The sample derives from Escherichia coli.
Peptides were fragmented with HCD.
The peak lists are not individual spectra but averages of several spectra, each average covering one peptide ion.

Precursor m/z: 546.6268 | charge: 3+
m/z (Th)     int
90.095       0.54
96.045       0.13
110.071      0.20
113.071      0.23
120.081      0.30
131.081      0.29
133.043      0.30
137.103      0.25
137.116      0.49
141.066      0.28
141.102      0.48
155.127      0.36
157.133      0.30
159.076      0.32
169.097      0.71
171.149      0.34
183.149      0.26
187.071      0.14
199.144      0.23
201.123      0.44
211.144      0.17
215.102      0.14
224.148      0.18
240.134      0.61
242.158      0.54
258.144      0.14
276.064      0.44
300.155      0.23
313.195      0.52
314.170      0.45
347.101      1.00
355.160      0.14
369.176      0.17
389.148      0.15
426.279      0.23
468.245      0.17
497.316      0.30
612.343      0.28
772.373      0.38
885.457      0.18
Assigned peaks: y1 at 155.127, y2 at 242.158, y3 at 313.195, y4 at 426.279, y5 at 497.316, y6 at 612.343, y7 at 772.373, y8 at 885.457, b2 at 159.076, b3 at 258.144, y1-H2O at 137.116, y2-H2O at 224.148, y2-NH3(2+) at 113.071, b2-H2O at 141.066, b3-H2O at 240.134, a2 at 131.081, internal DAL at 300.155, internal VVD at 314.170, internal C(cam)DA at 347.101, internal LC(cam)D at 389.148, immonium C(cam) at 133.043
Peptide candidates: {"GTVVDIPALC(cam)DALASK(+8)": "99%"}
Chemical formula: C64[13C]6H120N16[15N]2O24S; Theoretical neutral mass: 1636.8586 Da; Share of listed intensity explained: 57%; Backbone bonds with an ion: 10 of 15; Protein's organism: Escherichia coli; Stretches of unproven order: G1-T2, V4-A8